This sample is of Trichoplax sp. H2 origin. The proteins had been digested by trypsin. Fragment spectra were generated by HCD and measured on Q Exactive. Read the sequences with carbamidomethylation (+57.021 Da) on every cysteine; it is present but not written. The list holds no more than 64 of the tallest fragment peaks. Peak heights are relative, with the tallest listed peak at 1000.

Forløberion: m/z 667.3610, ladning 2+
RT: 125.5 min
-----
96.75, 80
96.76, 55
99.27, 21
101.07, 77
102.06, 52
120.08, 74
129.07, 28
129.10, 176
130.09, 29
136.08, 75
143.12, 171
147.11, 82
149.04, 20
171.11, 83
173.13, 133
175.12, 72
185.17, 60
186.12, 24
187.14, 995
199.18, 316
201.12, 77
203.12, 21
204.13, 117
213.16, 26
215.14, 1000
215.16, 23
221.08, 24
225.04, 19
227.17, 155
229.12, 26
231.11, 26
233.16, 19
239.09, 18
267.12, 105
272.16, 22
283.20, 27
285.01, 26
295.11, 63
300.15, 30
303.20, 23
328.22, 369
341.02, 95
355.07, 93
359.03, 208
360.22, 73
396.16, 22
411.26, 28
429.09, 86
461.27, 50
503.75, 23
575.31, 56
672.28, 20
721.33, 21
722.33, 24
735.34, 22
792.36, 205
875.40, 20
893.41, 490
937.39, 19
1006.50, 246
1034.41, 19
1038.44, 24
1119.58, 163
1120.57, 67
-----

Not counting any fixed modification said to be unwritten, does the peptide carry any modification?
No.

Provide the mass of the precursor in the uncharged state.
First m/z − 1.00728, then × 2: 1332.707 Da.

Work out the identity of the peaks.
147.11 -> y1; 204.13 -> y2; 303.20 -> y3; 360.22 -> y4; 461.27 -> y5; 575.31 -> y6; 735.34 -> y7; 792.36 -> y8; 893.41 -> y9; 1006.50 -> y10; 503.75 -> y10(2+); 1119.58 -> y11; 215.14 -> b2; 328.22 -> b3; 129.10 -> y1-H2O; 130.09 -> y1-NH3; 186.12 -> y2-H2O; 875.40 -> y9-H2O; 187.14 -> a2; 199.18 -> internal II-CO; 227.17 -> internal II; 272.16 -> internal ITG

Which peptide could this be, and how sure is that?
TIIITGCNTGVGK - high, 99%

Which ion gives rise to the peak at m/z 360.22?
That peak, m/z 360.22, is y4: the last 4 residues (GVGK), charge 1+.

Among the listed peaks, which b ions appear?
b2 and b3.

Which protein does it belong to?
Retinol dehydrogenase 14 (TRIADDRAFT_49836, B3RKD0, Trichoplax adhaerens), residues 5 to 17.